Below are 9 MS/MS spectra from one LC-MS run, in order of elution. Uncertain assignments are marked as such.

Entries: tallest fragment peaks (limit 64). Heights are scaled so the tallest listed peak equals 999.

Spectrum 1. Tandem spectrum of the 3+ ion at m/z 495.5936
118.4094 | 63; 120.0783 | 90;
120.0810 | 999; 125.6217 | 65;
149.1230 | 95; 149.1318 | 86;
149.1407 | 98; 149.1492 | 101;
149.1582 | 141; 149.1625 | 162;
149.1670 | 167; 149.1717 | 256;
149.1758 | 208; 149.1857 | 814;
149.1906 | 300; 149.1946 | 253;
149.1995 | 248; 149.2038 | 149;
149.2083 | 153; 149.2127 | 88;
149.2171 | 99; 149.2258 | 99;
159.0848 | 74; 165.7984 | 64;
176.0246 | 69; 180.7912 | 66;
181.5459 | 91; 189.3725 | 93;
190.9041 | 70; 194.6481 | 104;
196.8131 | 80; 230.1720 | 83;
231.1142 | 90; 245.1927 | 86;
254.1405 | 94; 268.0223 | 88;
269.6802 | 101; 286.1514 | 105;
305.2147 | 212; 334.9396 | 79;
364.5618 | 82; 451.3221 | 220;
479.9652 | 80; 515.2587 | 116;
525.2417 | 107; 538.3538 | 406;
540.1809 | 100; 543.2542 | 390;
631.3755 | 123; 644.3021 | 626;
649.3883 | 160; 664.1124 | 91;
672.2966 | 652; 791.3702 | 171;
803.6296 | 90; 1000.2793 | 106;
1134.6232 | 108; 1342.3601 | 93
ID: EREQEFQSK(tmtpro)
Assignment confidence: 0.99
Mass error: -0.1 ppm | Explained intensity: 41% | Protein: V-type proton ATPase subunit G 2 (Atp6v1g2, Q9WTT4) | Organism: Mus musculus | Observed mass: 1483.759 Da
Annotation:
- 120.0810: imm. F
- 269.6802: y2++
- 286.1514: b2
- 305.2147: tag ion
- 451.3221: y1
- 515.2587: a4
- 525.2417: b4-H2O
- 538.3538: y2
- 543.2542: b4
- 644.3021: a5
- 649.3883: y3-NH3
- 672.2966: b5

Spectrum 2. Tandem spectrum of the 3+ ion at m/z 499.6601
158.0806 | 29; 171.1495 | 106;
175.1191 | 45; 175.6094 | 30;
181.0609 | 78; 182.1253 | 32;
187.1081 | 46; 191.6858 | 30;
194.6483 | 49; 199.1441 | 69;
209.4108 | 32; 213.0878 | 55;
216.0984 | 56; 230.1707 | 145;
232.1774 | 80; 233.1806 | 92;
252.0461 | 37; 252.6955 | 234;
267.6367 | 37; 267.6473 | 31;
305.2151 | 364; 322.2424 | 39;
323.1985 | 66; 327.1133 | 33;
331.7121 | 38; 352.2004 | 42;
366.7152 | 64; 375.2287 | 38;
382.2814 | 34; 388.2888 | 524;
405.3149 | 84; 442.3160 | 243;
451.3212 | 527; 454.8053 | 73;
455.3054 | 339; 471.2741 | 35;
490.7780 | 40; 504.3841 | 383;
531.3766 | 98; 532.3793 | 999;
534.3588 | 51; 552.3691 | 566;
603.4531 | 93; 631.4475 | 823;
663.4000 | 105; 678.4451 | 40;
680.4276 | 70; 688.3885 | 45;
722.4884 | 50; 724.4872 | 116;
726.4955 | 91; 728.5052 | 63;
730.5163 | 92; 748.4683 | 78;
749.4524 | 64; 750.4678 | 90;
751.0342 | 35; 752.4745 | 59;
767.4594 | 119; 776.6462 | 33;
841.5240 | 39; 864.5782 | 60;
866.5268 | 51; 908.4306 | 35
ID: K(tmtpro)VVVSQTK(tmtpro)
Assignment confidence: 0.90
Mass error: +0.1 ppm | Explained intensity: 58% | Protein: Nucleolin (Ncl, P09405) | Organism: Mus musculus | Observed mass: 1495.958 Da
Annotation:
- 171.1495: int(VV-CO)
- 187.1081: int(VS)
- 199.1441: int(VV)
- 216.0984: int(SQ)
- 305.2151: tag ion
- 331.7121: y3-H2O++
- 375.2287: y4-H2O++
- 405.3149: a1
- 451.3212: y1
- 504.3841: a2
- 532.3793: b2
- 534.3588: y2-H2O
- 552.3691: y2
- 603.4531: a3
- 631.4475: b3
- 663.4000: y3-NH3
- 680.4276: y3
- 730.5163: b4
- 749.4524: y4-H2O
- 767.4594: y4
- 866.5268: y5

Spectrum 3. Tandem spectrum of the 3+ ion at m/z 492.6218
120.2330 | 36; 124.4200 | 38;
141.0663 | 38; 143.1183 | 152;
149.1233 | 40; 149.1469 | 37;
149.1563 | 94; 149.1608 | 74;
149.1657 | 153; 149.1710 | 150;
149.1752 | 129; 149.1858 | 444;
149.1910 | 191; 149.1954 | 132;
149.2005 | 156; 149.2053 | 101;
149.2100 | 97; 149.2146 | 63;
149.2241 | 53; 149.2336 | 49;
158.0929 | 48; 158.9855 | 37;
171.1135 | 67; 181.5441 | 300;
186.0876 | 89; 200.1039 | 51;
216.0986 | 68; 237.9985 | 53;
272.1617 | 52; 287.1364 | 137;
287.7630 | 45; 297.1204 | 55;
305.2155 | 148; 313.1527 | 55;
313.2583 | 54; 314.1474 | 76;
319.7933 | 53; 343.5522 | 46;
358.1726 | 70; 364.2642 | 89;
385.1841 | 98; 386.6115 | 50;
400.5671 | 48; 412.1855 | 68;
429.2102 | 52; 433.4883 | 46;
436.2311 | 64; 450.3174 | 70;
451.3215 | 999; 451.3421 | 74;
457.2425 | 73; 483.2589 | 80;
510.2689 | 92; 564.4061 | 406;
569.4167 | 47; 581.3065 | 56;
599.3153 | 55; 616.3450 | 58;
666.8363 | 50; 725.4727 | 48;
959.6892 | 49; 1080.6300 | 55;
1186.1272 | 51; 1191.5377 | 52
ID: VATNAAAQNAIK(tmtpro)
Assignment confidence: 0.99
Mass error: +0.5 ppm | Explained intensity: 38% | Protein: Talin-2 (Tln2, Q71LX4) | Organism: Mus musculus | Observed mass: 1474.844 Da
Annotation:
- 143.1183: a2
- 171.1135: b2
- 272.1617: b3
- 287.1364: int(ATN)
- 305.2155: tag ion
- 314.1474: int(AQN)
- 358.1726: int(ATNA)
- 385.1841: int(AAQN)
- 451.3215: y1
- 457.2425: b5
- 510.2689: b6-H2O
- 564.4061: y2
- 581.3065: b7-H2O
- 599.3153: b7

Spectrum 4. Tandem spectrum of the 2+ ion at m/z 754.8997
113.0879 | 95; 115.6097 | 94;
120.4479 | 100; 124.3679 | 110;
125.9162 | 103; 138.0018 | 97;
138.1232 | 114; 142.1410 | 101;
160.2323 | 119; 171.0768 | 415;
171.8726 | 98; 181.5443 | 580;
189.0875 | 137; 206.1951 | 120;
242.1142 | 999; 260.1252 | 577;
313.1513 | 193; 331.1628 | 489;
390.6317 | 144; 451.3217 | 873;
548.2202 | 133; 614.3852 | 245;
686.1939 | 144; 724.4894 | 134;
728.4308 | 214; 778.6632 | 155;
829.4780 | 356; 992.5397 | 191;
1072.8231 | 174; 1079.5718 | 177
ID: STAAVSYTNYK(tmtpro)
Assignment confidence: 0.99
Mass error: +0.4 ppm | Explained intensity: 65% | Protein: Disks large-associated protein 2 (Dlgap2, Q8BJ42) | Organism: Mus musculus | Observed mass: 1507.785 Da
Annotation:
- 171.0768: b2-H2O
- 189.0875: b2
- 242.1142: b3-H2O
- 260.1252: b3
- 313.1513: b4-H2O
- 331.1628: b4
- 451.3217: y1
- 614.3852: y2
- 728.4308: y3
- 829.4780: y4
- 992.5397: y5
- 1079.5718: y6

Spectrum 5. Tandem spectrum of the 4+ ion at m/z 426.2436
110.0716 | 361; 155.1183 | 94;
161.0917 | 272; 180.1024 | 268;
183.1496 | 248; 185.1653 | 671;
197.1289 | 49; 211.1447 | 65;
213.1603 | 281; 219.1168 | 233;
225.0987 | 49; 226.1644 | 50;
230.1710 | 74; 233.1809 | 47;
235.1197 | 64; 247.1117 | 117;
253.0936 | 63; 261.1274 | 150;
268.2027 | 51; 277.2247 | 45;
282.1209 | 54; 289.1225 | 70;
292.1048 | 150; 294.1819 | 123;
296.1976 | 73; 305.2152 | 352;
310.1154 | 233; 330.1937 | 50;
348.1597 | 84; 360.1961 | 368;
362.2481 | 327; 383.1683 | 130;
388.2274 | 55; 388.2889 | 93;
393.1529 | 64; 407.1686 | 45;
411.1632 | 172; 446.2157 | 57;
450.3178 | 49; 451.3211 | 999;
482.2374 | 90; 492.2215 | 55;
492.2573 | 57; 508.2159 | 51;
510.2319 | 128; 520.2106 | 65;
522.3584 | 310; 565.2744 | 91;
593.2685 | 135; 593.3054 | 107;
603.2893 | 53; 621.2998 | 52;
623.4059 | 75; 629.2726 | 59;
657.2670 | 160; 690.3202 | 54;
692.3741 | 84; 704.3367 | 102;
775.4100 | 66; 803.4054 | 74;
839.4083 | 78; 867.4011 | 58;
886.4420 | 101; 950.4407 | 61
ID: VIM(ox)VTGDHPITAK(tmtpro)
Assignment confidence: 0.50
Observed mass: 1700.945 Da
Annotation:
- 110.0716: imm. H
- 185.1653: a2
- 213.1603: b2
- 226.1644: y1++
- 296.1976: b3-CH4SO
- 305.2152: tag ion
- 310.1154: int(GDH)
- 348.1597: int(M(ox)VT)
- 360.1961: b3
- 407.1686: int(GDHP)
- 411.1632: int(TGDH)
- 451.3211: y1
- 522.3584: y2
- 623.4059: y3

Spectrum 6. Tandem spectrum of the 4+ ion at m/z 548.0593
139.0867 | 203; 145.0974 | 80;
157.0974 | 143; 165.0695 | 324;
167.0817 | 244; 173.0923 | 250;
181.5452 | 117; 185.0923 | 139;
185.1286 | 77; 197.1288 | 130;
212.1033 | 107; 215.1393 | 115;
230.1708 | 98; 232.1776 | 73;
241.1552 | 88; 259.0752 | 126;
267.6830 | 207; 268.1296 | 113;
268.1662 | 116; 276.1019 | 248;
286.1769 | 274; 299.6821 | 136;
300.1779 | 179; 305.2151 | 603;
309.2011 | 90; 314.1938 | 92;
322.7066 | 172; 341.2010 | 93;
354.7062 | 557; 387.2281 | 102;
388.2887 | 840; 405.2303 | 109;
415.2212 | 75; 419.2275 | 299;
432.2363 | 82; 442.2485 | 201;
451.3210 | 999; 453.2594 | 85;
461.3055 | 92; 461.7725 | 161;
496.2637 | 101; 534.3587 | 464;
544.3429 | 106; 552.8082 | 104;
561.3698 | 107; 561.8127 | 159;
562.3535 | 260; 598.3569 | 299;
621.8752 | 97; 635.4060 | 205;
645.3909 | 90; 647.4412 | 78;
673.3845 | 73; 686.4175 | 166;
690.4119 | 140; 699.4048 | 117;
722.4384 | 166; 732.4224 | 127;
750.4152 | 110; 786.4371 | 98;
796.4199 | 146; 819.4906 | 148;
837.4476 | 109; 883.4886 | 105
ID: QM(ox)IK(tmtpro)EAFAGDDVIK(tmtpro)
Assignment confidence: 0.30
Observed mass: 2188.208 Da
Annotation:
- 212.1033: b2-CH4SO
- 259.0752: b2-NH3
- 276.1019: b2
- 305.2151: tag ion
- 451.3210: y1

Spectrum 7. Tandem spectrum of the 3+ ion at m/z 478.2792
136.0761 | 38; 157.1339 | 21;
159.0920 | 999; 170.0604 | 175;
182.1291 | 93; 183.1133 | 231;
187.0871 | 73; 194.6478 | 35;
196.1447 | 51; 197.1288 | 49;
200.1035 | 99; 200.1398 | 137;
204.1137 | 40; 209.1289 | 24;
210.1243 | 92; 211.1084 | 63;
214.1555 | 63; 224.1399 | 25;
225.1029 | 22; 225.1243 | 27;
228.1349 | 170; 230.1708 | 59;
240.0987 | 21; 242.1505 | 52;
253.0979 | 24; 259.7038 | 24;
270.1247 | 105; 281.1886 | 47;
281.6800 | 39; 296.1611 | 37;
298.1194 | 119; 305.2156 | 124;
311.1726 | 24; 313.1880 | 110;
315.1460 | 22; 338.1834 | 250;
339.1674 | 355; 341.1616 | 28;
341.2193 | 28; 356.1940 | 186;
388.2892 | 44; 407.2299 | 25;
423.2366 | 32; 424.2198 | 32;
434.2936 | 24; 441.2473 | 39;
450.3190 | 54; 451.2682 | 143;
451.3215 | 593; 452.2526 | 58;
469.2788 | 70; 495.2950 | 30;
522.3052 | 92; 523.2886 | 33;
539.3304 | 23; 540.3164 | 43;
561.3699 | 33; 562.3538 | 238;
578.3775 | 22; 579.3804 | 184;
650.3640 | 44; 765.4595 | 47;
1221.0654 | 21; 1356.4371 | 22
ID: QVQLAQWQK(tmtpro)
Assignment confidence: 0.99
Mass error: -0.1 ppm | Explained intensity: 72% | Protein: Cytochrome c oxidase assembly factor 3 homolog, mitochondrial (Coa3, Q9D2R6) | Organism: Mus musculus | Observed mass: 1431.816 Da
Annotation:
- 159.0920: imm. W
- 200.1035: int(AQ)
- 200.1398: a2
- 210.1243: b2-H2O
- 211.1084: b2-NH3
- 214.1555: int(QL-CO)
- 228.1349: b2
- 242.1505: int(QL)
- 281.6800: y2-NH3++
- 305.2156: tag ion
- 313.1880: int(QLA)
- 315.1460: int(QW)
- 338.1834: b3-H2O
- 339.1674: b3-NH3
- 341.2193: int(VQL)
- 356.1940: b3
- 434.2936: y1-NH3
- 441.2473: int(QLAQ)
- 451.2682: b4-H2O
- 451.3215: y1
- 452.2526: b4-NH3
- 469.2788: b4
- 522.3052: b5-H2O
- 523.2886: b5-NH3
- 540.3164: b5
- 561.3699: y2-H2O
- 562.3538: y2-NH3
- 579.3804: y2
- 650.3640: b6-H2O
- 765.4595: y3

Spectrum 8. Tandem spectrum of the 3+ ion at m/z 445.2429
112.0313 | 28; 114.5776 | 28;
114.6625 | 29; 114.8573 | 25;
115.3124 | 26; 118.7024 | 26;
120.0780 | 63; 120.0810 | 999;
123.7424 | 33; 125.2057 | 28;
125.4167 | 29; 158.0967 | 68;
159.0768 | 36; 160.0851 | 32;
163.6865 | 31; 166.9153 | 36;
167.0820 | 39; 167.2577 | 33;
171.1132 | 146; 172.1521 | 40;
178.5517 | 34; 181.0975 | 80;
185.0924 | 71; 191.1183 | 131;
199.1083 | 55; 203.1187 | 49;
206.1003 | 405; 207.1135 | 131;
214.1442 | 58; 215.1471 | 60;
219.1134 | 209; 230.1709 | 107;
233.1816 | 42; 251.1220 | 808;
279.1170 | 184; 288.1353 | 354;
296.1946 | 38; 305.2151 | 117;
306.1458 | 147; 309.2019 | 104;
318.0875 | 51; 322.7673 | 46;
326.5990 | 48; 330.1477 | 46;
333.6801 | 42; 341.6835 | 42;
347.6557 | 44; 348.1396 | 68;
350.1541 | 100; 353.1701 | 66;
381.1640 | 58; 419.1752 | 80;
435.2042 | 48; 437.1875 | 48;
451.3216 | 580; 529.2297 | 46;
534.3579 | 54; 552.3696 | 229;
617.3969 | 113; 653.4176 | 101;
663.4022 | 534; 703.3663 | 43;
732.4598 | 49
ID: MFASFPTTK(tmtpro)
Assignment confidence: 0.99
Mass error: -0.3 ppm | Explained intensity: 60% | Observed mass: 1332.707 Da
Annotation:
- 120.0810: imm. F
- 159.0768: int(AS)
- 171.1132: int(PT-CO)
- 181.0975: int(PT-H2O)
- 191.1183: int(FA-CO)
- 199.1083: int(PT)
- 219.1134: int(FA)
- 251.1220: a2
- 279.1170: b2
- 288.1353: int(FAS-H2O)
- 305.2151: tag ion
- 306.1458: int(FAS)
- 350.1541: b3
- 419.1752: b4-H2O
- 437.1875: b4
- 451.3216: y1
- 534.3579: y2-H2O
- 552.3696: y2
- 653.4176: y3
- 732.4598: y4-H2O

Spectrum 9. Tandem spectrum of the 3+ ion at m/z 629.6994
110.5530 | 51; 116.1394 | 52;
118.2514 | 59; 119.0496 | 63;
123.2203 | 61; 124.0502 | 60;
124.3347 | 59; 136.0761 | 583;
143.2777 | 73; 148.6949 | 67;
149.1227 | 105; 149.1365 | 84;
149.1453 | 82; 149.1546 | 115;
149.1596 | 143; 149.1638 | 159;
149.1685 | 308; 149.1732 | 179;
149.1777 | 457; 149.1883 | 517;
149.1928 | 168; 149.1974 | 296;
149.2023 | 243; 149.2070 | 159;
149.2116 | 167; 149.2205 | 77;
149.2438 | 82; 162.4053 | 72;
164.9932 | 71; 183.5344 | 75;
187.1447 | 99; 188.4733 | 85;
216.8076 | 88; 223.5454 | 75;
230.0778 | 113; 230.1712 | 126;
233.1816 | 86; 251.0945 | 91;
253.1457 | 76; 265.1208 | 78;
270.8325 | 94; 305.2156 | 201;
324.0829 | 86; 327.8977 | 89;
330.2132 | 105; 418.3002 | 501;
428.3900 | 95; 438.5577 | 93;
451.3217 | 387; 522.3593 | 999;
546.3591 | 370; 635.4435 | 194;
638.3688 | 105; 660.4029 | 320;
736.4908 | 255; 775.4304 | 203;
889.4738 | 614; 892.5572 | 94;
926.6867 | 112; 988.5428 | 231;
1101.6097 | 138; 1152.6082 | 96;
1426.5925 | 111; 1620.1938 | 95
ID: (tmtpro)-LQNN(deam)NVYTIAK(tmtpro)
Assignment confidence: 0.95
Mass error: +0.3 ppm | Explained intensity: 45% | Protein: AP-2 complex subunit beta (Ap2b1, Q9DBG3) | Organism: Mus musculus | Observed mass: 1886.076 Da
Annotation:
- 136.0761: imm. Y
- 230.0778: int(NN(deam))
- 265.1208: int(YT)
- 305.2156: tag ion
- 418.3002: b1
- 451.3217: y1
- 522.3593: y2
- 546.3591: b2
- 635.4435: y3
- 660.4029: b3
- 736.4908: y4
- 775.4304: b4
- 889.4738: b5
- 988.5428: b6

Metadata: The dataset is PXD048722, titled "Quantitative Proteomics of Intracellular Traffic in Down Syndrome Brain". Taxonomy: Mus musculus. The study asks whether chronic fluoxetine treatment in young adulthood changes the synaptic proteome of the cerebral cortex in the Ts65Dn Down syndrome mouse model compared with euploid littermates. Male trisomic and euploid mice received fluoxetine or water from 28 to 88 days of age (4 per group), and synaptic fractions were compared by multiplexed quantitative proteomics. Digestion: trypsin. MS instrument: Orbitrap Fusion.